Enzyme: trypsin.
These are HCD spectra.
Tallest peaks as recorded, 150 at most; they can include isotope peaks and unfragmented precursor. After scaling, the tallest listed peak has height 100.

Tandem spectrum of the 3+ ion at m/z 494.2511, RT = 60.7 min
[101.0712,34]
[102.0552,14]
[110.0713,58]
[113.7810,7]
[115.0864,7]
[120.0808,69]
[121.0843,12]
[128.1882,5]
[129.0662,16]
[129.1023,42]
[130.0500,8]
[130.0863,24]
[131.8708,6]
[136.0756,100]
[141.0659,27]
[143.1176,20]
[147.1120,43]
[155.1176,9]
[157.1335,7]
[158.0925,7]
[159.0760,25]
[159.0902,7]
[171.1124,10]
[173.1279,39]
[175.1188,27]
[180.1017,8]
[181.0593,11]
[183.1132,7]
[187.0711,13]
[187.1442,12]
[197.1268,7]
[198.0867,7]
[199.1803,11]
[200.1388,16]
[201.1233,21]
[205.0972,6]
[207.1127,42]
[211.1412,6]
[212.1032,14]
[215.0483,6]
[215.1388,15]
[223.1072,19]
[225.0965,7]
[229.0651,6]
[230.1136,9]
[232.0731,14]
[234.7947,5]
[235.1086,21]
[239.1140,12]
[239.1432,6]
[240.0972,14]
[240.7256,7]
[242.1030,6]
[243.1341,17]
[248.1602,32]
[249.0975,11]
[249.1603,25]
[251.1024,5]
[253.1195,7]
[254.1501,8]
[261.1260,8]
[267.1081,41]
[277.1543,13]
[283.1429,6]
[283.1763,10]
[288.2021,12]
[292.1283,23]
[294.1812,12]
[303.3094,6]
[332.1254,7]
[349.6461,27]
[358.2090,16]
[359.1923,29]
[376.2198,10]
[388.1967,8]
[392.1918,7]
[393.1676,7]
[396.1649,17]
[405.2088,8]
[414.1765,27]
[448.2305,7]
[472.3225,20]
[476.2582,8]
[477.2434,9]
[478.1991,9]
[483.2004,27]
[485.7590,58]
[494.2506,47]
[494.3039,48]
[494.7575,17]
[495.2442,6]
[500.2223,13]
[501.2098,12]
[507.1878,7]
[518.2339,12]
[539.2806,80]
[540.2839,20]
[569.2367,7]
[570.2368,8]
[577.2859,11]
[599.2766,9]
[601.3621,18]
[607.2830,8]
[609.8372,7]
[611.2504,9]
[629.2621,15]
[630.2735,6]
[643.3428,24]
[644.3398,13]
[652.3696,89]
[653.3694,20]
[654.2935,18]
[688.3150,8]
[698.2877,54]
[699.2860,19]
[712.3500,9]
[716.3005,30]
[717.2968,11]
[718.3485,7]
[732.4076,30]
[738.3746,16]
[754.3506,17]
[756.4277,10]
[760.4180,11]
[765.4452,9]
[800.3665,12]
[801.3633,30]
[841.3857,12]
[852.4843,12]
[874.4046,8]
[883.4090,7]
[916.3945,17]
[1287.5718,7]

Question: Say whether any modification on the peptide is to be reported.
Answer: No, none.

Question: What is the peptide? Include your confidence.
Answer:
1. HEFSQSIIYQTK - 99%

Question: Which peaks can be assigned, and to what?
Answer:
mz,ion
101.0712,Imm-Q
102.0552,Imm-E
110.0713,Imm-H
120.0808,Imm-F
121.0843,Imm-F 13C
129.1023,y1-18
130.0863,y1-17
136.0756,Imm-Y
147.1120,y1
173.1279,internal SI-28
180.1017,y3-17^2
183.1132,internal SI-18
201.1233,internal SI
207.1127,internal FS-28
212.1032,internal QT-18
230.1136,internal QT
235.1086,internal FS
239.1140,a2
242.1030,b4-18^2
248.1602,y2
249.0975,b2-18
249.1603,internal IY-28
267.1081,b2
277.1543,internal IY
292.1283,internal YQ
349.6461,b6-18^2
358.2090,y3-18
359.1923,y3-17
376.2198,y3
396.1649,b3-18
414.1765,b3
483.2004,b4-18
494.2506,prec^3
501.2098,b4
539.2806,y4
540.2839,y4 13C
611.2504,b5-18
629.2621,b5
652.3696,y5
653.3694,y5 13C
698.2877,b6-18
699.2860,b6-18 13C
716.3005,b6
765.4452,y6
852.4843,y7

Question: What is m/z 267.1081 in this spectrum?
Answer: The annotation at m/z 267.1081 is b2, which stands for the first 2 residues (HE), charge 1+.

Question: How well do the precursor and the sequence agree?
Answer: The calculated m/z comes out at 494.2525, for an error of -2.9 ppm.

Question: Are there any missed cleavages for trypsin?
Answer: Count: 0.

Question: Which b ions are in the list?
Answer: b2, b3, b4, b5 and b6.